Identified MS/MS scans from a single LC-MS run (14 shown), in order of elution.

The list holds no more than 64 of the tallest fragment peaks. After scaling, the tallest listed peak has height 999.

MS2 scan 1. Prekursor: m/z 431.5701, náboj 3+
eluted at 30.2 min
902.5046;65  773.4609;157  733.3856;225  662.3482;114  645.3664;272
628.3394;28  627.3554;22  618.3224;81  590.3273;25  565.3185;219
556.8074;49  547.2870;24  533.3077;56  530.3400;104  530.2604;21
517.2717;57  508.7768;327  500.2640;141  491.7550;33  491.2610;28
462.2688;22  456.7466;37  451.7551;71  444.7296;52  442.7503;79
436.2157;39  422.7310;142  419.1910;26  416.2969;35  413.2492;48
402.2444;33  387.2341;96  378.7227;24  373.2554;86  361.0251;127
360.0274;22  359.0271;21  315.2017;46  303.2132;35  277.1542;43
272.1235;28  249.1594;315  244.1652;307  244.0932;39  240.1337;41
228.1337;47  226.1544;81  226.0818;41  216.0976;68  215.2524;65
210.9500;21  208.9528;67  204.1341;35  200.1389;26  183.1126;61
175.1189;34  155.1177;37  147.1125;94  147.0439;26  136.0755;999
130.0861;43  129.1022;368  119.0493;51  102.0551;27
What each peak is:
147.1125: y1+ +K
303.2132: y2+ +R
416.2969: y3+ +I
530.3400: y4+ +N
645.3664: y5+ +D
773.4609: y6+ +K
387.2341: y6++
902.5046: y7+ +E
451.7551: y7++
508.7768: y8++ +N
565.3185: y9++ +L
277.1542: b2+ +YL
129.1022: y1-H2O+
130.0861: y1-NH3+
200.1389: y3-NH3++
627.3554: y5-H2O+
628.3394: y5-NH3+
378.7227: y6-NH3++
442.7503: y7-H2O++
500.2640: y8-NH3++
556.8074: y9-NH3++
249.1594: a2+
216.0976: int. NE-CO
226.0818: int. NE-H2O
228.1337: int. LN
244.0932: int. NE
102.0551: imm E
136.0755: imm Y
Ranked matches: {"YLNEKDNIRK": "99%"}
Molecular formula: C56H93N17O18

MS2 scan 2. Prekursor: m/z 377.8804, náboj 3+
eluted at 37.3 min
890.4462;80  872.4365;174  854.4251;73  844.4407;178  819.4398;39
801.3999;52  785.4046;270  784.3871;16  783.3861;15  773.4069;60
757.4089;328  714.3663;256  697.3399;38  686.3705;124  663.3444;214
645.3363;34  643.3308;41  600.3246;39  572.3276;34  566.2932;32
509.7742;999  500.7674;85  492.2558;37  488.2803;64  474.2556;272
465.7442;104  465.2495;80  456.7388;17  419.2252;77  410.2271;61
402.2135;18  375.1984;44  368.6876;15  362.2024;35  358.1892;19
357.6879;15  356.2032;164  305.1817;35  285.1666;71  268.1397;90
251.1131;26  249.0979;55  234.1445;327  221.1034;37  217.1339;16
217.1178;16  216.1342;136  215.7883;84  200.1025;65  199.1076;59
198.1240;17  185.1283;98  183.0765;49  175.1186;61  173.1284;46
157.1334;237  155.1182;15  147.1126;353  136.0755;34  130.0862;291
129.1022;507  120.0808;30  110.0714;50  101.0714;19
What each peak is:
147.1126: y1+ +K
234.1445: y2+ +S
305.1817: y3+ +A
362.2024: y4+ +G
419.2252: y5+ +G
566.2932: y6+ +F
663.3444: y7+ +P
819.4398: y8+ +R
410.2271: y8++
474.2556: y9++ +Q
509.7742: y10++ +A
185.1283: b2+ +IA
129.1022: y1-H2O+
130.0862: y1-NH3+
216.1342: y2-H2O+
217.1178: y2-NH3+
645.3363: y7-H2O+
465.2495: y9-H2O++
465.7442: y9-NH3++
500.7674: y10-H2O++
157.1334: a2+
200.1025: int. AQ
285.1666: int. QR
356.2032: int. AQR
101.0714: imm Q
120.0808: imm F
Ranked matches: {"IAQRPFGGASK": "99%"}
Molecular formula: C50H82N16O14

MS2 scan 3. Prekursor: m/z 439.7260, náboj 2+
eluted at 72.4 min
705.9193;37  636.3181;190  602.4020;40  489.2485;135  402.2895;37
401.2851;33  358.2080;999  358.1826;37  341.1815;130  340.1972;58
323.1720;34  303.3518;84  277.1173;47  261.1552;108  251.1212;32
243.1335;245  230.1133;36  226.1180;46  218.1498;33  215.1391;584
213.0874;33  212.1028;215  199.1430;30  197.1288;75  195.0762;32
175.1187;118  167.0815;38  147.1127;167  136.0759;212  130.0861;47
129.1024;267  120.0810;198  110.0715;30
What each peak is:
147.1127: y1+ +K
261.1552: y2+ +N
358.2080: y3+ +P
489.2485: y4+ +M
636.3181: y5+ +F
243.1335: b2+ +LE
129.1024: y1-H2O+
130.0861: y1-NH3+
340.1972: y3-H2O+
341.1815: y3-NH3+
215.1391: a2+
212.1028: int. PN
277.1173: int. EF
120.0810: imm F
Ranked matches: {"LEFMPNK": "99%"}
Molecular formula: C40H63N9O11S

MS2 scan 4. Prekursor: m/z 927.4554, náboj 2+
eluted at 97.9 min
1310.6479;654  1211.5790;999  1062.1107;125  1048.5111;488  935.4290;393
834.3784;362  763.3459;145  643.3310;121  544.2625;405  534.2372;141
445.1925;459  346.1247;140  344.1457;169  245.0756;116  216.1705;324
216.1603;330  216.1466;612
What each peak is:
534.2372: y4+
763.3459: y6+ +TQ
834.3784: y7+ +A
935.4290: y8+ +T
1048.5111: y9+ +L
1211.5790: y10+ +Y
1310.6479: y11+ +V
445.1925: b4+
544.2625: b5+ +V
643.3310: b6+ +V
245.0756: int. DE
344.1457: int. DEV
346.1247: int. TDE
Ranked matches: {"VTDEVVYLTATQEEEK": "99%"}
Molecular formula: C80H128N18O32

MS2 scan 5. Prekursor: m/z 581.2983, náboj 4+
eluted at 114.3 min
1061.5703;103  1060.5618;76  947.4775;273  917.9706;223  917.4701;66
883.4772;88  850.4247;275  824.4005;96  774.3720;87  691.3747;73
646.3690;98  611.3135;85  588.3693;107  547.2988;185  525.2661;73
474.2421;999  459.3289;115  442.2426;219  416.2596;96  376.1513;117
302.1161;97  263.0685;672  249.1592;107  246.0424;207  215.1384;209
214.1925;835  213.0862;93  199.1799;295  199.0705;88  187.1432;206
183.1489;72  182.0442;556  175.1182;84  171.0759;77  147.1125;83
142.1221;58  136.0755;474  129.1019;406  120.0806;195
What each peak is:
147.1125: y1+ +K
459.3289: y4+ +ALK
588.3693: y5+ +E
1060.5618: y9+
691.3747: y12++ +HLA
917.4701: y16++
263.0685: b2+ +DM(ox)
376.1513: b3+ +I
129.1019: y1-H2O+
199.0705: b2-CH4SO+
136.0755: imm Y
Ranked matches: {"DM(ox)IIYSTTHLAPDM(ox)LEALKK": "90%"}
Molecular formula: C102H168N24O33S2

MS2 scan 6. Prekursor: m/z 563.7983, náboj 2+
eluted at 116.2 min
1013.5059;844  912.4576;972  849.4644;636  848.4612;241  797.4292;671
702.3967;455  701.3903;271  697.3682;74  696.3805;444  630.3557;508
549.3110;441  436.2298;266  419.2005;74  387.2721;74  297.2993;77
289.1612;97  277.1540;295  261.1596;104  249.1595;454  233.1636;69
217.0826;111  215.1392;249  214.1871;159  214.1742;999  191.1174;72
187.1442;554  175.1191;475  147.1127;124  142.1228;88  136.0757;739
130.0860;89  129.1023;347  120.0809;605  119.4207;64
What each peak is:
175.1191: y1+ +R
289.1612: y2+ +N
436.2298: y3+ +F
549.3110: y4+ +L
696.3805: y5+ +F
797.4292: y6+ +T
912.4576: y7+ +D
1013.5059: y8+ +T
215.1392: b2+ +IT
419.2005: y3-NH3+
187.1442: a2+
217.0826: int. TD
233.1636: int. FL-CO
261.1596: int. FL
120.0809: imm F
Ranked matches: {"ITDTFLFNR": "99%"}
Molecular formula: C52H79N13O15

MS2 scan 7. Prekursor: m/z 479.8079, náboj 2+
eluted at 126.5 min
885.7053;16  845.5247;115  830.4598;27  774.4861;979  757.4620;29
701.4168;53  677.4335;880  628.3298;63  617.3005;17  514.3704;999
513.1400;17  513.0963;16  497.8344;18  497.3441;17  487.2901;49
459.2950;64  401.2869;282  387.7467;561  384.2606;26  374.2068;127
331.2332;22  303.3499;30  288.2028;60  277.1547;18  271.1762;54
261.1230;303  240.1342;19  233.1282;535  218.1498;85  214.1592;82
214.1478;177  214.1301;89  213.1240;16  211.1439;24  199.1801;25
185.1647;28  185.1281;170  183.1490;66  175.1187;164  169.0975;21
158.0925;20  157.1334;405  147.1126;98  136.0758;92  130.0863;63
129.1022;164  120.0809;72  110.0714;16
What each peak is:
175.1187: y1+ +R
288.2028: y2+ +L
401.2869: y3+ +L
514.3704: y4+ +L
677.4335: y5+ +Y
774.4861: y6+ +P
387.7467: y6++
845.5247: y7+ +A
185.1281: b2+ +IA
158.0925: y1-NH3+
271.1762: y2-NH3+
384.2606: y3-NH3+
497.3441: y4-NH3+
757.4620: y6-NH3+
157.1334: a2+
169.0975: int. AP
233.1282: int. PY-CO
261.1230: int. PY
277.1547: int. YL
374.2068: int. PYL
487.2901: int. PYLL
136.0758: imm Y
Ranked matches: {"IAPYLLLR": "99%"}
Molecular formula: C47H79N11O10

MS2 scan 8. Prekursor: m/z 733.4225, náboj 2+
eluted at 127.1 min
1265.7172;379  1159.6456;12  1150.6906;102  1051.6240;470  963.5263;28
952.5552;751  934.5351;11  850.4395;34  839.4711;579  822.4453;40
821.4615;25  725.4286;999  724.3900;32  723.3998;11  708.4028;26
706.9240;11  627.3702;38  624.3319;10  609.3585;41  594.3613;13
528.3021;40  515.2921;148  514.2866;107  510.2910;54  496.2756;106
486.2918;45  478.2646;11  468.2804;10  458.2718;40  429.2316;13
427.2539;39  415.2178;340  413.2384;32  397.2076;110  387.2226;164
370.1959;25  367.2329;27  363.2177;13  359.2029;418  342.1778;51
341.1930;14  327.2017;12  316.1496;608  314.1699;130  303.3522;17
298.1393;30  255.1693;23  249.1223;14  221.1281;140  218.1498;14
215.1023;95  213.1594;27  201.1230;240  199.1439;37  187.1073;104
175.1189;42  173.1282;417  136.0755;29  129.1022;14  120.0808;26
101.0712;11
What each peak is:
175.1189: y1+ +R
359.2029: y3+ +PS
458.2718: y4+ +V
515.2921: y5+ +G
725.4286: y7+ +PL
363.2177: y7++
839.4711: y8+ +N
952.5552: y9+ +L
1051.6240: y10+ +V
1150.6906: y11+ +V
1265.7172: y12+ +D
201.1230: b2+ +TV
316.1496: b3+ +D
415.2178: b4+ +V
514.2866: b5+ +V
627.3702: b6+ +L
341.1930: y3-H2O+
342.1778: y3-NH3+
708.4028: y7-NH3+
821.4615: y8-H2O+
822.4453: y8-NH3+
298.1393: b3-H2O+
397.2076: b4-H2O+
496.2756: b5-H2O+
609.3585: b6-H2O+
723.3998: b7-H2O+
724.3900: b7-NH3+
173.1282: a2+
387.2226: a4+
486.2918: a5+
187.1073: int. VD-CO
199.1439: int. VV
213.1594: int. VL
215.1023: int. VD
314.1699: int. VDV
327.2017: int. VLN
367.2329: int. PLGV
413.2384: int. VDVV
427.2539: int. DVVL
Ranked matches: {"TVDVVLNPLGVPSR": "99%"}
Molecular formula: C65H112N18O20

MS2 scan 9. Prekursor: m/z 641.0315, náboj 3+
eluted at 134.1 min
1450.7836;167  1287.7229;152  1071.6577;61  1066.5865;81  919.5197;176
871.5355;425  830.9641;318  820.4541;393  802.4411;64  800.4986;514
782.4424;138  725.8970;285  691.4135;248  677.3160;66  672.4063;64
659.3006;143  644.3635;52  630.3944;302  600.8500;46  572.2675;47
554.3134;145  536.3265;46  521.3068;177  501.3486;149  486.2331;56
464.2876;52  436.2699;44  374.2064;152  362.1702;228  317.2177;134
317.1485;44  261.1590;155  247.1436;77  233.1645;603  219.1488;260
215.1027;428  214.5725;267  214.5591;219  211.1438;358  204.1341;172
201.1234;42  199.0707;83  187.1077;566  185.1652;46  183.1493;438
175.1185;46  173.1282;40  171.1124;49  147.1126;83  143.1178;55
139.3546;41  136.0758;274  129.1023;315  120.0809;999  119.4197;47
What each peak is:
147.1126: y1+ +K
501.3486: y4+ +VVR
630.3944: y5+ +E
800.4986: y7+ +GI
871.5355: y8+ +A
436.2699: y8++
1071.6577: y10+ +SI
536.3265: y10++
600.8500: y11++ +E
1287.7229: y12+ +S
644.3635: y12++
1450.7836: y13+ +Y
725.8970: y13++
782.4424: y14++ +L
830.9641: y15++ +P
554.3134: y15+++
261.1590: b2+ +IF
129.1023: y1-H2O+
233.1645: a2+
143.1178: int. GI-CO
171.1124: int. GI
173.1282: int. SI-CO
183.1493: int. PL-CO
201.1234: int. SI
211.1438: int. PL
374.2064: int. PLY
677.3160: int. PLYSES
120.0809: imm F
136.0758: imm Y
Ranked matches: {"IFPLYSESIAGIEVVRK": "99%"}
Molecular formula: C90H145N21O25

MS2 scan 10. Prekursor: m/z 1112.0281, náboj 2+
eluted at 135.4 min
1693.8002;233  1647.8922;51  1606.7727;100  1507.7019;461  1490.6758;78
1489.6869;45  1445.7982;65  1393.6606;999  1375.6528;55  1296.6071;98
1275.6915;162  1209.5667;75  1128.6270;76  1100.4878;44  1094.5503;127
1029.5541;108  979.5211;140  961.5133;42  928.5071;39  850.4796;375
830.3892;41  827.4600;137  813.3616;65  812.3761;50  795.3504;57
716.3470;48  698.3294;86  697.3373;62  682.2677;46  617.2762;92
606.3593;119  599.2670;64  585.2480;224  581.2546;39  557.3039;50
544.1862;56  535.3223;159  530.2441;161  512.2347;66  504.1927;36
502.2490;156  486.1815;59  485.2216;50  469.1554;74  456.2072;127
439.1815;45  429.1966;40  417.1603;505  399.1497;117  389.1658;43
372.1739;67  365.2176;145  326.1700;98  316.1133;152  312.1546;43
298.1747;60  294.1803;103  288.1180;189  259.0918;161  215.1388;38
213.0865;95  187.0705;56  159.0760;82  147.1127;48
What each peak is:
147.1127: y1+ +K
294.1803: y2+ +F
365.2176: y3+ +A
535.3223: y5+ +GL
606.3593: y6+ +A
850.4796: y8+ +PF
979.5211: y9+ +E
1094.5503: y10+ +D
1209.5667: y11+ +D
1296.6071: y12+ +S
1393.6606: y13+ +P
697.3373: y13++
1507.7019: y14+ +N
1606.7727: y15+ +V
1693.8002: y16+ +S
159.0760: b2+ +TG
288.1180: b3+ +E
417.1603: b4+ +E
530.2441: b5+ +I
617.2762: b6+ +S
716.3470: b7+ +V
830.3892: b8+ +N
961.5133: y9-H2O+
1375.6528: y13-H2O+
1489.6869: y14-H2O+
1490.6758: y14-NH3+
399.1497: b4-H2O+
512.2347: b5-H2O+
599.2670: b6-H2O+
698.3294: b7-H2O+
812.3761: b8-H2O+
813.3616: b8-NH3+
389.1658: a4+
502.2490: a5+
187.0705: int. GE
259.0918: int. EE
316.1133: int. GEE
372.1739: int. EEI
429.1966: int. GEEI
544.1862: int. PSDDE
557.3039: int. PFAGLA
Ranked matches: {"TGEEISVNPSDDEPFAGLAFK": "99%"}
Molecular formula: C98H147N23O36

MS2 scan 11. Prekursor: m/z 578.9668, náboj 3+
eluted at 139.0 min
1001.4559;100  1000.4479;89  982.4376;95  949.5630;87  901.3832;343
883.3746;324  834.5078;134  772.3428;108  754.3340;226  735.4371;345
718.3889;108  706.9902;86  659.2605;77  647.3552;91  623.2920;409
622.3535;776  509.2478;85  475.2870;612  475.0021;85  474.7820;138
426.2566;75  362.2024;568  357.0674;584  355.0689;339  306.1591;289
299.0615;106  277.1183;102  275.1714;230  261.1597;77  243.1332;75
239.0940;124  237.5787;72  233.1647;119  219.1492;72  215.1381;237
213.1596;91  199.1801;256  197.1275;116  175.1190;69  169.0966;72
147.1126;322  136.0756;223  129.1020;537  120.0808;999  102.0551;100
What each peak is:
147.1126: y1+ +K
275.1714: y3+ +GA
362.2024: y4+ +S
475.2870: y5+ +I
622.3535: y6+ +F
735.4371: y7+ +L
834.5078: y8+ +V
243.1332: b2+ +EL
772.3428: b6+
901.3832: b7+ +E
1000.4479: b8+ +V
129.1020: y1-H2O+
509.2478: b4-H2O+
623.2920: b5-H2O+
754.3340: b6-H2O+
883.3746: b7-H2O+
982.4376: b8-H2O+
102.0551: a1+
215.1381: a2+
213.1596: int. VL
233.1647: int. LF-CO
261.1597: int. LF
120.0808: imm F
1001.4559: b8+ iso1
Ranked matches: {"ELFHNMEVLFISGAK": "99%"}
Molecular formula: C80H123N19O22S

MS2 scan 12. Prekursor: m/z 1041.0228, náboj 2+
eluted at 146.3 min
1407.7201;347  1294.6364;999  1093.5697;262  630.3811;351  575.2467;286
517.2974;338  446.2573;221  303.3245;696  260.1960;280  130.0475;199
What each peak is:
260.1960: y2+ +LK
446.2573: y4+ +GE
517.2974: y5+ +A
630.3811: y6+ +I
1093.5697: y10+
1294.6364: y12+ +SN
1407.7201: y13+ +L
Ranked matches: {"VAC(cam)ETLLSNGFC(cam)VIAGELK": "90%"}
Molecular formula: C90H149N23O29S2

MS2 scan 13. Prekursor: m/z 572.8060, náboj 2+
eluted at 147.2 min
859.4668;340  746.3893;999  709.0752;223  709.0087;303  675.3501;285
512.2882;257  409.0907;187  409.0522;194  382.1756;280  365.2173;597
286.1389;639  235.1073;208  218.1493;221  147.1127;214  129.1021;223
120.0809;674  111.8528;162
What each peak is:
147.1127: y1+ +K
218.1493: y2+ +A
365.2173: y3+ +F
512.2882: y4+ +F
675.3501: y5+ +Y
746.3893: y6+ +A
859.4668: y7+ +L
286.1389: b3+ +GDI
129.1021: y1-H2O+
235.1073: int. AY
382.1756: int. AYF
120.0809: imm F
Ranked matches: {"GDILAYFFAK": "99%"}
Molecular formula: C57H81N11O14

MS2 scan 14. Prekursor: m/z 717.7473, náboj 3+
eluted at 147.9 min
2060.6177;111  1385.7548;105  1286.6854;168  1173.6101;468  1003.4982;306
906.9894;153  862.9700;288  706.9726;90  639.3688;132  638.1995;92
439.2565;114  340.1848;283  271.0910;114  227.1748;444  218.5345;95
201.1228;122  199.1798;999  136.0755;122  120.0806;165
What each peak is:
1003.4982: y9+
1173.6101: y11+ +GL
1286.6854: y12+ +L
1385.7548: y13+ +V
862.9700: y16++ +PLE
227.1748: b2+ +LI
199.1798: a2+
201.1228: int. IS
340.1848: int. PLE
Ranked matches: {"LIISPLEVLGLNADADKLEK": "90%"}
Molecular formula: C97H167N23O31

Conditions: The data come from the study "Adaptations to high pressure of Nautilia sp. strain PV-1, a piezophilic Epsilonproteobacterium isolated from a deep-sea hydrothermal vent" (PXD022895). Origin (species): Nautilia sp. PV-1. Cells lysed in Laemmli buffer with sonication and urea, SDS-PAGE gel bands trypsin-digested, peptides desalted on a precolumn and separated on a 75 µm nano column; label-free spectral counting on Q Exactive HF with nanoelectrospray. Sample conditions: strain: PV-1; material: cells; genome: NZ_CP026530. For digestion, trypsin was used. Spectra were acquired on Q Exactive HF.